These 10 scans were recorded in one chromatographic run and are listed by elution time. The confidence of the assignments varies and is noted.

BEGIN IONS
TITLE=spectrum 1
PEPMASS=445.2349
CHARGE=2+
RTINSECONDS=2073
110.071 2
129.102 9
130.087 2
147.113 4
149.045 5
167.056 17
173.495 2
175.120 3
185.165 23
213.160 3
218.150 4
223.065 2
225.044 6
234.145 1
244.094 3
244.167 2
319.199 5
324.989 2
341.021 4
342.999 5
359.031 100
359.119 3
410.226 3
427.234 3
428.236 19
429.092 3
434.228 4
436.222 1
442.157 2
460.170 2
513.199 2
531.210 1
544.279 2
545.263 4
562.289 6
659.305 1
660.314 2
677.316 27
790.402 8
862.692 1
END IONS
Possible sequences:
* VIDQDTAK	confident, 99%
Interpreted peaks: y6 (677.316), a2 (185.165), y1-H2O (129.102), y7 (790.402), y5 (562.289), y3 (319.199), y1 (147.113), y4 (434.228), y2 (218.150), y5-NH3 (545.263), int(DQD) (359.119), b2 (213.160), y5-H2O (544.279), y1-NH3 (130.087), int(DQDT) (460.170), y6-H2O (659.305)

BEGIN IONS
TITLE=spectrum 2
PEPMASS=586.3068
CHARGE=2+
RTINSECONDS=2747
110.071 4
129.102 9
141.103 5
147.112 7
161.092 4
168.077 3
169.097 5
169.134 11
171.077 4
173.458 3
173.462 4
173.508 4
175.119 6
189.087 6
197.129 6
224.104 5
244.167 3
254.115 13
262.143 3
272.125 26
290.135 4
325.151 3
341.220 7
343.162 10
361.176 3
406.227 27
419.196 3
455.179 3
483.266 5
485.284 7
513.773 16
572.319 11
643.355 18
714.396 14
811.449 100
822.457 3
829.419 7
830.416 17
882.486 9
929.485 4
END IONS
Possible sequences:
* TSTAPAASPNVR	confident, 99%
Interpreted peaks: y8 (811.449), y8++ (406.227), b3-H2O (272.125), y6 (643.355), y7 (714.396), y5 (572.319), b4-H2O (343.162), y9 (882.486), y4 (485.284), y1 (175.119), b2 (189.087), int(AP) (169.097), int(AP-CO) (141.103), y10-H2O++ (483.266), b3 (290.135), a2 (161.092), b2-H2O (171.077), b4 (361.176), a3 (262.143)

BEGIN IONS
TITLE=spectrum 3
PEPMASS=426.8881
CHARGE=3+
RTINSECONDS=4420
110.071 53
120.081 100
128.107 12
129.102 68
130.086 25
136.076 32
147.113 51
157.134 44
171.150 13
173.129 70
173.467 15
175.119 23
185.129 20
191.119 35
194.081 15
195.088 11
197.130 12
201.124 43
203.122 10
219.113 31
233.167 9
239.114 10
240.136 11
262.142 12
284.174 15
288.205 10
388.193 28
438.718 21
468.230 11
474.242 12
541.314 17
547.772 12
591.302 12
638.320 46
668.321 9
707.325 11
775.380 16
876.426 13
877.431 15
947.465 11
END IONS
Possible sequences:
* LAFATHGTAFDK	confident, 99%
Interpreted peaks: immonium F (120.081), y1-H2O (129.102), immonium H (110.071), y1 (147.113), y6 (638.320), a2 (157.134), int(AF-CO) (191.119), int(AF) (219.113), y7++ (388.193), y1-NH3 (130.086), y8++ (438.718), b2 (185.129), y7 (775.380), y8 isotope (877.431), y8 (876.426), y2 (262.142), y10++ (547.772), y9++ (474.242), int(HG) (195.088), y9 (947.465), int(TH) (239.114)

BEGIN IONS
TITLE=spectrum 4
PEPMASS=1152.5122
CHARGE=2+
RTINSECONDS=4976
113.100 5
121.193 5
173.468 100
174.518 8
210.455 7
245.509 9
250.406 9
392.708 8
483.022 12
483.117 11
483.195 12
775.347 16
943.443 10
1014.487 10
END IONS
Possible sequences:
* STAPETAIEC[Carboxymethyl]TQAPAPASEDEK	tentative, 60%
Interpreted peaks: y7 (775.347), y9 (943.443), y10 (1014.487)

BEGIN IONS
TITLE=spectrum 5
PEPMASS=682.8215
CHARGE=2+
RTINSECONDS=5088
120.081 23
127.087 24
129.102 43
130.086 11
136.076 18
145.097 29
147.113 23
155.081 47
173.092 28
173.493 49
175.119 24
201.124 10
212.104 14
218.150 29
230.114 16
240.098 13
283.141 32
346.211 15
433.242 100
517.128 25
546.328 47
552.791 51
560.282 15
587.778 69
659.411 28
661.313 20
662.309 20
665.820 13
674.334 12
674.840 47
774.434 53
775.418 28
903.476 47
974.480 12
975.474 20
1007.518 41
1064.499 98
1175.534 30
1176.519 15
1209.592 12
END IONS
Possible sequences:
* ATQC[Carboxymethyl]EDLLSQAK	confident, 99%
Interpreted peaks: y4 (433.242), y9 (1064.499), y10-H2O++ (587.778), y7 (774.434), y8 (903.476), b2-H2O (155.081), y5 (546.328), y1-H2O (129.102), b3-H2O (283.141), y10-NH3 (1175.534), y2 (218.150), a2 (145.097), b2 (173.092), y6 (659.411), y1 (147.113), int(TQ) (230.114), y3 (346.211), int(TQ-H2O) (212.104), y1-NH3 (130.086), y2-NH3 (201.124)

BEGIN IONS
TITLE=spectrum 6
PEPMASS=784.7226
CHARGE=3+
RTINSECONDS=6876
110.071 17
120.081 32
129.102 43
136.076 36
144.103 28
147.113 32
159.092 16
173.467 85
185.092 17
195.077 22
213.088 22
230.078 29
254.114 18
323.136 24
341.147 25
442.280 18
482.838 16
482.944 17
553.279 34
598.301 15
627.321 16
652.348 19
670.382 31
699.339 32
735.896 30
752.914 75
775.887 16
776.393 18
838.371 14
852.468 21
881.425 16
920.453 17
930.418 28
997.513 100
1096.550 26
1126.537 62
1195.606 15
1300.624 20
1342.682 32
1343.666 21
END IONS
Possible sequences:
* ETQPGGQNVVFVDEGEMIFKK	fairly confident, 90%
Interpreted peaks: y18++ (997.513), y1-H2O (129.102), int(PGGQNV) (553.279), y11 (1342.682), y1 (147.113), immonium F (120.081), y9 (1096.550), b3-H2O (341.147), b2-H2O (213.088), y7 (852.468), y16++ (920.453), y10 (1195.606), y10++ (598.301)

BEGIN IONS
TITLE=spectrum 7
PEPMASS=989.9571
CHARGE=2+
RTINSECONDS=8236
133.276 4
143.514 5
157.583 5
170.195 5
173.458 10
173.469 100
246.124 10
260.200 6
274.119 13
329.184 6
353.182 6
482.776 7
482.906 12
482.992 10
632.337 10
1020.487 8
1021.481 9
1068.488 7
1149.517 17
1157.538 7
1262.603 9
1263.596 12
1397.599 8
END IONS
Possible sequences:
* SWDTNLIEC[Carboxymethyl]NLDQELK	fairly confident, 90%
Interpreted peaks: y9 (1149.517), b2 (274.119), y10 isotope (1263.596), a2 (246.124), y5 (632.337), y10 (1262.603), y8 (1020.487), y2 (260.200), int(TNL) (329.184)

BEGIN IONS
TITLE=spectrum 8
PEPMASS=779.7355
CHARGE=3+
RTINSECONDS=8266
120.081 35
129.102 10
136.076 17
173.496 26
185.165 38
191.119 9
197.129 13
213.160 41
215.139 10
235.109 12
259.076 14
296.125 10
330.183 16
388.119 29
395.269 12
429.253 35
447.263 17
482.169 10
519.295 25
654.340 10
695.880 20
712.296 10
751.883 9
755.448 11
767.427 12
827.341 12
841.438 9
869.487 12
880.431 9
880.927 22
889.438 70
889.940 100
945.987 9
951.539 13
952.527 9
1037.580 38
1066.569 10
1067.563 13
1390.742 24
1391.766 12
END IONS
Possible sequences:
* VIFSIPC[Carboxymethyl]EPNLDALIQNQHK	fairly confident, 90%
Interpreted peaks: y15++ isotope (889.940), y15++ (889.438), b2 (213.160), a2 (185.165), b4-H2O (429.253), immonium F (120.081), int(PC[Carboxymethyl]E) (388.119), y12 (1390.742), y15-NH3++ (880.927), y12++ (695.880), b4 (447.263), int(PC[Carboxymethyl]) (259.076), y8 (951.539), int(FS) (235.109), y6 (767.427), y5 (654.340), y9 (1066.569), y1-H2O (129.102), y15-H2O++ (880.431), y13-NH3++ (751.883), y16++ (945.987)

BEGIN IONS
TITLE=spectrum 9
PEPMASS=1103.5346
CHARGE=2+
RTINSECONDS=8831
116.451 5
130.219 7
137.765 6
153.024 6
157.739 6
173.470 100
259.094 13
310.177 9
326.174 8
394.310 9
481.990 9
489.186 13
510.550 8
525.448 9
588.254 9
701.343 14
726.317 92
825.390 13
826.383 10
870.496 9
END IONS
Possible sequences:
* ITEEEVISGFYLVPAC[Carboxymethyl]SYK	tentative, 60%
Interpreted peaks: y6 (726.317), b6 (701.343), int(TEEE) (489.186), y7 (825.390), y2 (310.177), b3-H2O (326.174)

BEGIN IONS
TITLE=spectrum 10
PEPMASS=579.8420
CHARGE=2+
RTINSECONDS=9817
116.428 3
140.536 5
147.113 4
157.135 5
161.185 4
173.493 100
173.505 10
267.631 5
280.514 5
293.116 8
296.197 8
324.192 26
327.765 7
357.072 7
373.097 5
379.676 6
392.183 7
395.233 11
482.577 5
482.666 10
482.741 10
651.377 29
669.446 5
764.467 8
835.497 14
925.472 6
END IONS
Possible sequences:
* [Gln->pyro-Glu]-QLVAIYEVLK	fairly confident, 90%
Interpreted peaks: y5 (651.377), b3 (324.192), y7 (835.497), b4 (395.233), y6 (764.467), a3 (296.197), int(YEV) (392.183), y1 (147.113)

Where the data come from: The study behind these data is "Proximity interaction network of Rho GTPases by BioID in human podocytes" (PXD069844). The origin of the sample is Homo sapiens. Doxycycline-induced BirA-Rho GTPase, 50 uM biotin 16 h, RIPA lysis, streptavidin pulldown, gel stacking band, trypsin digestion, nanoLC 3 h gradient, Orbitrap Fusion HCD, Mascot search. Conditions of this sample: material: immortalized podocytes, streptavidin pulldown; treatment: BioID bait Rac1; genotype: wild type. Enzyme used for proteolysis: trypsin. Acquired on Orbitrap Fusion.